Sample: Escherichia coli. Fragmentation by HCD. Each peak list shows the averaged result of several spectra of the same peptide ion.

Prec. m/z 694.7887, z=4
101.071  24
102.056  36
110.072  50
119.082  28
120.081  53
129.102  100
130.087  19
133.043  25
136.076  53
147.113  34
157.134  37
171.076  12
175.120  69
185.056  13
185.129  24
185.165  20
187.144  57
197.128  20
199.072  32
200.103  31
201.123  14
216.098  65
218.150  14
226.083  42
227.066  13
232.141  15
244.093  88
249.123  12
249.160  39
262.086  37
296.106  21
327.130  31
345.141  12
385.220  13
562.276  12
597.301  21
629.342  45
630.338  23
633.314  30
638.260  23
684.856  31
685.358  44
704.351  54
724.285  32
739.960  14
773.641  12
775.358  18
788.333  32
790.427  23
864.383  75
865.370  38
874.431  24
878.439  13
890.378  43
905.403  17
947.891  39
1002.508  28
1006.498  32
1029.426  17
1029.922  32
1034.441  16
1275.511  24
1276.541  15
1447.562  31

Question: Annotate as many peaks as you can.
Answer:
y1 +R	175.120
y4 +C(cam)NL	562.276
y5 +A	633.314
y6 +A	704.351
y7 +C(cam)	864.383
y11	1275.511
y11²⁺	638.260
y13 +GD	1447.562
y13²⁺	724.285
y14²⁺ +K	788.333
y16²⁺ +GF	890.378
y17²⁺ +N(deam)	947.891
y18²⁺ +Y	1029.426
y19³⁺ +C(cam)	739.960
y20³⁺ +T	773.641
b2 +NE	244.093
b3 +T	345.141
y3-NH3	385.220
b2-H2O	226.083
b2-NH3	227.066
b3-H2O	327.130
a2	216.098
int. TC(cam)	262.086
immonium E	102.056
immonium H	110.072
immonium F	120.081
immonium C(cam)	133.043
immonium Y	136.076
y18²⁺+i	1029.922

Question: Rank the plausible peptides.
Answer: NETLTC(cam)YN(deam)GFKGDGC(cam)GHC(cam)AAC(cam)NLR
ID confidence: 99%

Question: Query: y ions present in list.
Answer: y1, y4, y5, y6, y7, y11, y13, y14, y16, y17, y18, y19 and y20.